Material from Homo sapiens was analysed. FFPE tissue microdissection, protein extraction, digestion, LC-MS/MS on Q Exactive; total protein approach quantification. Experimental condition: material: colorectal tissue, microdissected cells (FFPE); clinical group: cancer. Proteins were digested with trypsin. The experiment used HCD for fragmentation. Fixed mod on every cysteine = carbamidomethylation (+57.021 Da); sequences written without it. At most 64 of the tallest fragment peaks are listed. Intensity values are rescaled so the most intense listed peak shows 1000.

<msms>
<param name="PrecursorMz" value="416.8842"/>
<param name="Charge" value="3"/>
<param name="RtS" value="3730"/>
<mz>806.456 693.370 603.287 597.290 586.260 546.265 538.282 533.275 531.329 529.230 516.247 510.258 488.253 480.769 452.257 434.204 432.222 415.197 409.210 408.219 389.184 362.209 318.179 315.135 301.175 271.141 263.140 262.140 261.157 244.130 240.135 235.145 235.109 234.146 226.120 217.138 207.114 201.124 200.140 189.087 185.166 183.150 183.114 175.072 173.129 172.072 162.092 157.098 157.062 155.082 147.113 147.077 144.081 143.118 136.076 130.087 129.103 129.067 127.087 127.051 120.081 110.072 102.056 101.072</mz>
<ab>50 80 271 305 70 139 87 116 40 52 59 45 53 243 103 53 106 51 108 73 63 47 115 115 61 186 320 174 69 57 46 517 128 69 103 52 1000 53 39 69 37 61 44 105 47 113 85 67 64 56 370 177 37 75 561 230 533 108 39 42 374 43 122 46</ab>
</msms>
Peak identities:
* 147.113 = y1 +K
* 261.157 = y2 +N
* 318.179 = y3 +G
* 432.222 = y4 +N
* 546.265 = y5 +N
* 603.287 = y6 +G
* 263.140 = b2 +VY
* 362.209 = b3 +V
* 533.275 = b5 +GN
* 129.103 = y1-18
* 130.087 = y1-17
* 244.130 = y2-17
* 415.197 = y4-17
* 586.260 = y6-17
* 516.247 = b5-17
* 235.145 = a2
* 271.141 = VGN internal
* 434.204 = YVGN internal
* 136.076 = immonium Y
Putative IDs:
1. VYVGNLGNNGNK: 0.99
Modifications: none; Molecular formula: C53H85N17O18; Calculated mass: 1247.6258 Da; Precursor error: +3.9 ppm; Explained intensity: 44%; Bonds covered: 9 of 11; Protein match: Serine/arginine-rich splicing factor 3 (SRSF3, P84103); Position in protein: 12-23; Observed mass: 1247.631 Da